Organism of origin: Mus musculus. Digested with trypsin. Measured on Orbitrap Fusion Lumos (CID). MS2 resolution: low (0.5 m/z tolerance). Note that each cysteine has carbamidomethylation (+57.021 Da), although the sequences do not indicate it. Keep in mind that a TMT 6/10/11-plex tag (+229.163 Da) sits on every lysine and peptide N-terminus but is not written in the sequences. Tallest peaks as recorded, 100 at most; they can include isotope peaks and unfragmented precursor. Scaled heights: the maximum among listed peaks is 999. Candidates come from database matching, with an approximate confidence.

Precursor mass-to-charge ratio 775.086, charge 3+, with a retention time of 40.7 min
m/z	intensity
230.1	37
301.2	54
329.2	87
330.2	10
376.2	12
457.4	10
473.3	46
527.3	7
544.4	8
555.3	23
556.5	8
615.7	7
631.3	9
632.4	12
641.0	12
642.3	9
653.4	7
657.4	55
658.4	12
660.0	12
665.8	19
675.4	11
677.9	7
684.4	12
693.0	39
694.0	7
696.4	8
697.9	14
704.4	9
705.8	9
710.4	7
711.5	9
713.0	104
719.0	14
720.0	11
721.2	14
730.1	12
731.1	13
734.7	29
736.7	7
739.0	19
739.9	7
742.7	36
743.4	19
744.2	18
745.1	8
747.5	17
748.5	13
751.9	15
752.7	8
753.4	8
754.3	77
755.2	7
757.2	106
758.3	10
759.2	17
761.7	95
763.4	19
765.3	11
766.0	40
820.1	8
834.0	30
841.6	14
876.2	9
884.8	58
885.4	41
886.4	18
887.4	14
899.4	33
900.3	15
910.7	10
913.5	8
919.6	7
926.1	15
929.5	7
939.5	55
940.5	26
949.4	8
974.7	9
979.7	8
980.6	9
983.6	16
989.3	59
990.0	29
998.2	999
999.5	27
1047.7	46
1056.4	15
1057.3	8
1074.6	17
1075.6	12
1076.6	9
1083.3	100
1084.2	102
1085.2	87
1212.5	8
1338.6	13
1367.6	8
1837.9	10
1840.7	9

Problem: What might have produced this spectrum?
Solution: VPESQEGSGQRPGQPSPK
Confidence in the match: 99%

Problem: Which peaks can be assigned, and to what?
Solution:
| m/z | ion |
|---|---|
| 301.2 | a1 |
| 329.2 | b1 |
| 473.3 | y2 |
| 555.3 | b3 |
| 657.4 | y4 |
| 658.4 | y4 iso1 |
| 693.0 | b11++ |
| 713.0 | y12++ |
| 761.7 | b13-NH3++ |
| 834.0 | b14++ |
| 884.8 | y15++ |
| 899.4 | b6 |
| 900.3 | b6 iso1 |
| 939.5 | y7 |
| 998.2 | y17++ |